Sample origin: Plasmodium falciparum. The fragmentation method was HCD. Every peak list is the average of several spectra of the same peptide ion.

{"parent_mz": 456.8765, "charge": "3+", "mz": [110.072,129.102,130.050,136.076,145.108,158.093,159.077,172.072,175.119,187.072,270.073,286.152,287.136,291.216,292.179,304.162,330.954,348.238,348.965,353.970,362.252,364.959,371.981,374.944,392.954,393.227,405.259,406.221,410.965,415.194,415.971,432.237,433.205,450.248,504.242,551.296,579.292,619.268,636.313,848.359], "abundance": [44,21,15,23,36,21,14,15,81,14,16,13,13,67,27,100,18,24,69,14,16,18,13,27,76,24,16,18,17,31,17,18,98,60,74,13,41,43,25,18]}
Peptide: [iTRAQ4plex]-FTGEGNDAEER 0.99
Elemental formula: C53[13C]3H85N16[15N]O23
Explained intensity: 60%
Source protein: Hsp70-Hsp90 organising protein (HOP, Q8ILC1)
Residues: 194-204
Order not fixed by the main ion series: none
Peaks accounted for:
145.108	tag ion
158.093	y1-NH3
159.077	TG internal
172.072	GN internal
175.119	y1
187.072	GE internal
286.152	y2-H2O
287.136	y2-NH3
292.179	b1
304.162	y2
393.227	b2
415.194	y3-H2O
432.237	b3-H2O
433.205	y3
450.248	b3
504.242	y4
551.296	a4
579.292	b4
619.268	y5
636.313	b5
848.359	b7-NH3